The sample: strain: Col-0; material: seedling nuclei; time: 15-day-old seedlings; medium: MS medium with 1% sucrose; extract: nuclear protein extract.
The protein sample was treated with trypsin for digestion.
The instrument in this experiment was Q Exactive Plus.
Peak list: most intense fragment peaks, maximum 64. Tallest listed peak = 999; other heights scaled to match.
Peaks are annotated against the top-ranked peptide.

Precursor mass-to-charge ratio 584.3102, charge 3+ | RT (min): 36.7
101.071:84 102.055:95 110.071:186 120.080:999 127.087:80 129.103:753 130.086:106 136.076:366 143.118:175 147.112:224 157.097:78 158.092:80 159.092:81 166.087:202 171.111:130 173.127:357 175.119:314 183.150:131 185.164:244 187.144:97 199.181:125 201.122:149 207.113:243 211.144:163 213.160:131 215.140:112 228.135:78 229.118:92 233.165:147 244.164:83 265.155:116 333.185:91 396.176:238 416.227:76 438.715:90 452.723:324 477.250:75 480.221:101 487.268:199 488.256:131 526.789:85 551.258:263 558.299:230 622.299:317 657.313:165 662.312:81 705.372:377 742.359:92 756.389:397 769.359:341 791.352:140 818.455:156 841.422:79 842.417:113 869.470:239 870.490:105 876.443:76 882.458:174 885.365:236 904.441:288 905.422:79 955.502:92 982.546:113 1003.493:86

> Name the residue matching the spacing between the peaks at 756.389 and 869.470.
A residue mass of 113.084, that of leucine or isoleucine (L/I), matches the observed gap of 113.081.

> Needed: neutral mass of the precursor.
1749.909 Da, which is the difference m/z − 1.00728 multiplied by 3.

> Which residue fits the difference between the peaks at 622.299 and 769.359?
The spacing comes out at 147.060. That corresponds to phenylalanine (F), residue mass 147.068.

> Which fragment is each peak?
101.07 is Imm-Q; 102.06 is Imm-E; 120.08 is Imm-F; 129.10 is a2; 157.10 is b2; 158.09 is y1-NH3; 175.12 is y1; 333.19 is y3; 480.22 is y4; 551.26 is y5; 558.30 is y6-CH4SO; 622.30 is y6; 657.31 is b6; 756.39 is b7; 769.36 is y7; 869.47 is b8; 882.46 is y8; 982.55 is b9

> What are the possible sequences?
GVEKDQVLLFAAM[Oxidation]ASR (confidence 0.99)

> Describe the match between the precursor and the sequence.
+0.2 ppm, based on a calculated m/z of 584.3101.

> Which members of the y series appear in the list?
y1, y3, y4, y5, y6, y7 and y8.

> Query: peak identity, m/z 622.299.
Ion: y6. m/z: 622.299. Corresponds to the last 6 residues (AAMASR), charge 1+.